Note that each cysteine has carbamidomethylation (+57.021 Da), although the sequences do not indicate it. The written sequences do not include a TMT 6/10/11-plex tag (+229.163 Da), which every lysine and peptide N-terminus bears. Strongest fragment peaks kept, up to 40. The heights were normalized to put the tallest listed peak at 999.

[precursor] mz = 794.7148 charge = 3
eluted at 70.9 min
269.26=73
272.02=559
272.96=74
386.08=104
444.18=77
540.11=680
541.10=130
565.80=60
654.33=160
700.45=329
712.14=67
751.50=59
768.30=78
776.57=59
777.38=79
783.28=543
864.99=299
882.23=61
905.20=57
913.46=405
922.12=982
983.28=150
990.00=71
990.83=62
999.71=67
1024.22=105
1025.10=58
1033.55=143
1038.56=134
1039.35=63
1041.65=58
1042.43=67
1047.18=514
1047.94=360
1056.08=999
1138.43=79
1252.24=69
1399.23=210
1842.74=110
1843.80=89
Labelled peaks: y2+ = 272.02; y3+ = 386.08; b2+ = 444.18; y5+ = 540.11; y5+ 13C = 541.10; y10++ = 565.80; y6+ = 654.33; b10++ = 700.45; y7+ = 768.30; b13++ = 864.99; y8+ = 882.23; b14++ = 922.12; y9+ = 983.28; b16-H2O++ = 990.00; b7+ = 1024.22; b7+ 13C = 1025.10; b17-H2O++ = 1047.18; b17++ = 1056.08; b8+ = 1138.43; b14+ = 1842.74; b14+ 13C = 1843.80
Sequences that fit:
  LTSQDSYNNFTNNNPGNPR [0.99]
Modifications: only the fixed ones; Molecular formula: C97[13C]4H153N30[15N]O36; Theoretical neutral mass: 2381.1199 Da; Cleavages seen: 11 of 18; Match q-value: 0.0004; Protein: BCAS3 microtubule associated cell migration factor (Bcas3, Q8CCN5); Species: Mus musculus; Observed mass: 2381.123 Da; Residues whose order the peaks leave open: L1-T2, S3-Y7, P15-G16, P18-R19

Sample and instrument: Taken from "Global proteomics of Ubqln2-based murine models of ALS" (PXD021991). Species in the dataset: Homo sapiens and Mus musculus. Conditions of this sample: material: hippocampus; tmt channels: Ubqln2 knockout and wild type littermates mixed; method: TMT10-plex SPS-MS3, Orbitrap Fusion; fraction: 5. The proteins were cleaved with trypsin. Spectra were acquired by CID fragmentation. The fragment scans are low resolution (about ±0.5 m/z).